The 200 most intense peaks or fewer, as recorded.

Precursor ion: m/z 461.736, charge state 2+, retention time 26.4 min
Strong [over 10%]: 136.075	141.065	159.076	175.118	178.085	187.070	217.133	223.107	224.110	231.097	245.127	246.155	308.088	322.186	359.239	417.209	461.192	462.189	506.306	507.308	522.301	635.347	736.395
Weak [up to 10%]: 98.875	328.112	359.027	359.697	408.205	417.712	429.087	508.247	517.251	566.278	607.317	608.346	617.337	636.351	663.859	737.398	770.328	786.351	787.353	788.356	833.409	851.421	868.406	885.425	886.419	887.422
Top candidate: ADTEFLAR
Assignment confidence: confident, 99%
Modified residues: none
Share of listed intensity explained: 47%
Cleavages seen: 7 of 7
Source protein: Integral membrane protein (MSMEG_5066, A0R2C8)
Residues: 117-124
Protein's organism: Mycolicibacterium smegmatis
Stretches of unproven order: none
Peak labels:
a(2): 159.076
y(1): 175.118
b(2): 187.070
int(TE): 231.097
y(2): 246.155
y(3): 359.239
y(6)-H2O++: 359.697
y(7)-H2O++: 417.209
y(7)-H2O++ iso1: 417.712
y(4): 506.306
y(4) iso1: 507.308
y(5)-H2O: 617.337
y(5): 635.347
y(5) iso1: 636.351
y(6): 736.395
y(6) iso1: 737.398
y(7)-H2O: 833.409
y(7): 851.421

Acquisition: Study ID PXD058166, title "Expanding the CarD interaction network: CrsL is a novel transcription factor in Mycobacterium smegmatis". Origin (species): Mycolicibacterium smegmatis. The sample: material: cells; genotype: CarD-FLAG; treatment: anhydrotetracycline induction; dose: 1 ng/mL anhydrotetracycline; time: stationary phase (24 h); medium: Middlebrook 7H9 with 0.2% glycerol and 0.05% Tween 80; extract: anti-FLAG immunoprecipitation eluate. Protein cleavage by trypsin. Which instrument and fragmentation? Orbitrap Fusion Lumos and HCD.